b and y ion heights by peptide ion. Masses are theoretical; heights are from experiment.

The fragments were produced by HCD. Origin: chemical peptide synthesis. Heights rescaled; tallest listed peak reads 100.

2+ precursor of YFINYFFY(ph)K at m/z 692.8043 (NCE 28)
147.113 4 y1
311.139 84 b2
390.142 27 y2
424.223 5 b3
537.211 40 y3
537.738 1 y7^2
538.266 4 b4
611.273 2 y8^2
684.279 59 y4
847.343 46 y5
961.386 88 y6
1074.470 100 y7
1221.538 19 y8

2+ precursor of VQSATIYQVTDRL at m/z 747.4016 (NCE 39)
132.102 5 y1
228.134 89 b2
288.203 97 y2
315.166 24 b3
386.203 11 b4
403.230 11 y3
487.251 9 b5
504.278 31 y4
603.346 29 y5
731.405 28 y6
894.468 100 y7
990.525 4 b9
1007.552 34 y8
1091.573 3 b10
1108.600 46 y9
1179.637 22 y10
1266.669 94 y11
1394.727 2 y12

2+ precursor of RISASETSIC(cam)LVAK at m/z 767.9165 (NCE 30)
147.113 51 y1
218.150 100 y2
270.192 4 b2
317.218 38 y3
373.196 11 b7^2
416.712 9 b8^2
428.262 4 b4
430.302 14 y4
473.254 19 b9^2
553.269 52 b10^2
590.333 22 y5
609.811 23 b11^2
644.336 17 b6
659.345 11 b12^2
694.864 4 b13^2
703.417 4 y6
745.384 18 b7
790.449 3 y7
832.416 34 b8
891.497 6 y8
945.500 75 b9
1105.531 82 b10
1218.615 82 b11
1265.641 3 y12
1317.683 81 b12
1388.720 48 b13